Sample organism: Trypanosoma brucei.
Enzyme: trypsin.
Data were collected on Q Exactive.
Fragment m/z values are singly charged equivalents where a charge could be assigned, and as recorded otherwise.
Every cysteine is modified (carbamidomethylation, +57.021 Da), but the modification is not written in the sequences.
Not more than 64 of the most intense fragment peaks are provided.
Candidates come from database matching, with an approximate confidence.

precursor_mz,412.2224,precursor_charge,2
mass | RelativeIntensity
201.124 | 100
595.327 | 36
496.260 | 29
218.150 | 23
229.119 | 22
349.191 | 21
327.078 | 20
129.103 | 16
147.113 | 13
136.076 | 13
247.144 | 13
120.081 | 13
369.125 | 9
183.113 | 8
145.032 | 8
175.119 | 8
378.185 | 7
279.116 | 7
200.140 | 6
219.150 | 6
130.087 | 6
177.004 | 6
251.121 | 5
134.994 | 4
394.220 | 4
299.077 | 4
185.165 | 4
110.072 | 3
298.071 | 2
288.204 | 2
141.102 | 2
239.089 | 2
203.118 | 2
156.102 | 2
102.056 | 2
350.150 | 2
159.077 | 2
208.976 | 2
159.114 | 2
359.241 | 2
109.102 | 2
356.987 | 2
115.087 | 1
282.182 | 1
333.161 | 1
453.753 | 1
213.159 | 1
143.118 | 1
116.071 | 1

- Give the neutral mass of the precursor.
  822.430 Da. Working: subtract the proton mass 1.00728 from the m/z, then multiply by 2.

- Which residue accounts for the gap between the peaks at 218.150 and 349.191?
  Subtraction gives 131.041, which matches the residue mass of methionine (M) (131.040).

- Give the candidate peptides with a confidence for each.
  DLVFMAK (98%)

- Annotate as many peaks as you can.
  imm. F 120.081; y(1)-H2O 129.103; y(1)-NH3 130.087; y(1) 147.113; int LV-CO 185.165; y(2)-H2O 200.140; a(2) 201.124; int LV 213.159; y(2) 218.150; int VF-CO 219.150; b(2) 229.119; int VF 247.144; int FM-CO 251.121; int FM 279.116; y(3) 349.191; int VFM 378.185; y(4) 496.260; y(5) 595.327

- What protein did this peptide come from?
  14-3-3-like protein, putative (Tb11.01.1290, Q383X6), residues 33 to 39.

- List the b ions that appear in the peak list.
  b2.

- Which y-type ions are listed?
  y1, y2, y3, y4 and y5.

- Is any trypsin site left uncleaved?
  None.